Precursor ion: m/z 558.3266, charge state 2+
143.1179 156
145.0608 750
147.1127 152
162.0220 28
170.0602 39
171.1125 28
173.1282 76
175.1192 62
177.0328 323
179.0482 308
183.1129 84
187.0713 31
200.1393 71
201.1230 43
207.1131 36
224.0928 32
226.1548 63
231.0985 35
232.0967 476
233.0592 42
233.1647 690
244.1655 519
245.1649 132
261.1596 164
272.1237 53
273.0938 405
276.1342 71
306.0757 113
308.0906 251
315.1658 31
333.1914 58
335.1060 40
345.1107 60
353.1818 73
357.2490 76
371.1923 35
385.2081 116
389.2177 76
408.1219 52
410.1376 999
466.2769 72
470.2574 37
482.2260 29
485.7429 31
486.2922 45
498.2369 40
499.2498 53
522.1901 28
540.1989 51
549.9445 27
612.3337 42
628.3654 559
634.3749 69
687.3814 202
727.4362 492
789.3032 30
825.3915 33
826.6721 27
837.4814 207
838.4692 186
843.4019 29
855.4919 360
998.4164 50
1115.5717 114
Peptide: LFQVAAELPK, 99%
Formula: C53H86N12O14; Precursor mass error: +0.0 ppm; Explained intensity: 39%; Source protein: Serine protease FAM111A (Fam111a, Q9D2L9); Position in protein: 258-267; Organism: Mus musculus
Ions assigned: y1 at 147.1127; y2-18 at 226.1548; a2 at 233.1647; y2 at 244.1655; b2 at 261.1596; int AAE at 272.1237; y3 at 357.2490; int VAAE at 371.1923; int AAEL at 385.2081; b3 at 389.2177; y4 at 486.2922; y6 at 628.3654; y7 at 727.4362; y8-18 at 837.4814; y8-17 at 838.4692; y8 at 855.4919

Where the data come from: Organism: Mus musculus. Recorded for this sample: material: RNA pull-down eluate from differentiated neuronal cell lysate; extract: desthiobiotinylated RNA affinity purification. Protein cleavage by trypsin. The mass spectrometer was Q Exactive HF. Processing: isotope clusters collapsed and converted to charge 1; other peaks left as measured.